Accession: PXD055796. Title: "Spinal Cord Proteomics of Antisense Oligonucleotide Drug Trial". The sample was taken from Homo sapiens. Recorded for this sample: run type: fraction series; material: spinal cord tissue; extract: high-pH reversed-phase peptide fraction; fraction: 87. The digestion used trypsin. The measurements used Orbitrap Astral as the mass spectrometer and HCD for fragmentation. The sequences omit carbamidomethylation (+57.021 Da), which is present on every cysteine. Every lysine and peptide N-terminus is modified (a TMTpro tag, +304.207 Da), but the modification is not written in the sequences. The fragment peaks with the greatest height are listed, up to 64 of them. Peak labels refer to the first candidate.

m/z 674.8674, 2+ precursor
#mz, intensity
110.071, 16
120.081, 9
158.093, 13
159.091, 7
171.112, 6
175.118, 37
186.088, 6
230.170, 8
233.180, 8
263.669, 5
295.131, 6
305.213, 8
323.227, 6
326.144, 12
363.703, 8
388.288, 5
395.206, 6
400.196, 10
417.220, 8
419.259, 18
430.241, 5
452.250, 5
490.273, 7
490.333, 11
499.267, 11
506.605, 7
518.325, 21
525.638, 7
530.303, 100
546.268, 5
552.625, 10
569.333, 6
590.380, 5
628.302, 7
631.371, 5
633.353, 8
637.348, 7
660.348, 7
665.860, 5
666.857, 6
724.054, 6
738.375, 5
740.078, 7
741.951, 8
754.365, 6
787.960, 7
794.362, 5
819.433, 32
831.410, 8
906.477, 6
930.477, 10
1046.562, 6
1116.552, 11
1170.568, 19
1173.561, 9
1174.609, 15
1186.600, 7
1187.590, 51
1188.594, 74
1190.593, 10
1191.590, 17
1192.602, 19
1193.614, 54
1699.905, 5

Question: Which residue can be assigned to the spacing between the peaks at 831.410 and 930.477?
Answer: The separation is 99.067, consistent with valine (V) at residue mass 99.068.

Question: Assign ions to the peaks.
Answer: 175.118 y1 +R | 417.220 y4 +GGQ | 530.303 y5 +I | 831.410 y7 +WD | 930.477 y8 +V | 419.259 b1 +N | 518.325 b2 +V | 819.433 b4 +WD | 1046.562 b7 +IGG | 1174.609 b8 +Q | 158.093 y1-NH3 | 400.196 y4-NH3 | 628.302 y6-NH3 | 490.333 a2 | 665.860 precursor-H2O 2+ | 159.091 W immonium | 305.213 tag ion

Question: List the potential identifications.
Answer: NVWDIGGQR (confidence 0.99)

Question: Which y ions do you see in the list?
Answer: y1, y4, y5, y7 and y8.

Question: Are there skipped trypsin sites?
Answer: Missed cleavages: none.

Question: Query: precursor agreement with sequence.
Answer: Calc. m/z 674.8683, error -1.3 ppm.

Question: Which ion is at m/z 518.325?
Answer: The identity of the m/z 518.325 peak is b2: the first 2 residues (NV), charge 1+.